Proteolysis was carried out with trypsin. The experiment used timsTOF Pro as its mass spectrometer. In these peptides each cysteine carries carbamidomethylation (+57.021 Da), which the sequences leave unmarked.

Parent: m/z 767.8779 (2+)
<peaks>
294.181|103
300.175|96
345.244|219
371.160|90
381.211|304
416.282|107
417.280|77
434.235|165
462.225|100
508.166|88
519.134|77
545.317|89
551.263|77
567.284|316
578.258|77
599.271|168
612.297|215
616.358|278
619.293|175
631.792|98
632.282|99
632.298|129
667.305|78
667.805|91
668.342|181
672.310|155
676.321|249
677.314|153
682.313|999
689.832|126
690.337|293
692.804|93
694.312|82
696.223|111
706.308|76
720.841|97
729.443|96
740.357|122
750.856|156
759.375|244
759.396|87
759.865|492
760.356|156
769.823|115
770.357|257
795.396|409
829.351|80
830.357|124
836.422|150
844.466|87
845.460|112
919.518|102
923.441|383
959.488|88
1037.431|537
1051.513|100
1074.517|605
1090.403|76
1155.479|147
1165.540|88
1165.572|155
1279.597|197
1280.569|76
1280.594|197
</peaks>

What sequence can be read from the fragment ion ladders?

The precursor is at m/z 767.8779, its charge is 2+, and its neutral mass is 1533.741 Da.

y fragments, read from the C-terminus, starting with one water and one proton (19.018):
y2 294.181: +275.163 = maybe F + K; order not shown
y3 381.211: +87.030 = S
y4 567.284: +186.073 = W
y5 682.313: +115.029 = D
y6 795.396: +113.083 = L/I
y7 923.441: +128.045 = Q
y8 1051.513: +128.072 = Q
y9 1165.572: +114.059 = N
y10 1279.597: +114.025 = N
Between the last y ion and the whole peptide (MH+): 255.15 = maybe R + V; order not shown

Stepping through the b ions from the N-terminus, beginning from a proton (1.007):
b 612.297: +611.290 = a stretch of undetermined residues
b 740.357: +128.060 = Q

Putting the steps together: <gap 255.15>NNQQLDWS<gap 275.163>. This is not a full sequence. I and L are not distinguished.

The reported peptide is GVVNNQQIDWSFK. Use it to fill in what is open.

255.15 Da is GVV, whose residues add up to 255.158.
275.163 Da is FK, whose residues add up to 275.163.
Calculated mass 1533.758 Da; observed 1533.741 Da.

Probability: 99%
Peak assignments: 294.181 -> y2, 381.211 -> y3, 462.225 -> y7++, 567.284 -> y4, 612.297 -> b6, 631.792 -> y10-NH3++, 632.298 -> y10-NH3++ M+1, 682.313 -> y5, 689.832 -> y11++, 740.357 -> b7, 759.375 -> precursor-NH3++, 795.396 -> y6, 836.422 -> b8-NH3, 923.441 -> y7, 1051.513 -> y8, 1165.572 -> y9, 1279.597 -> y10, 1280.594 -> y10 M+1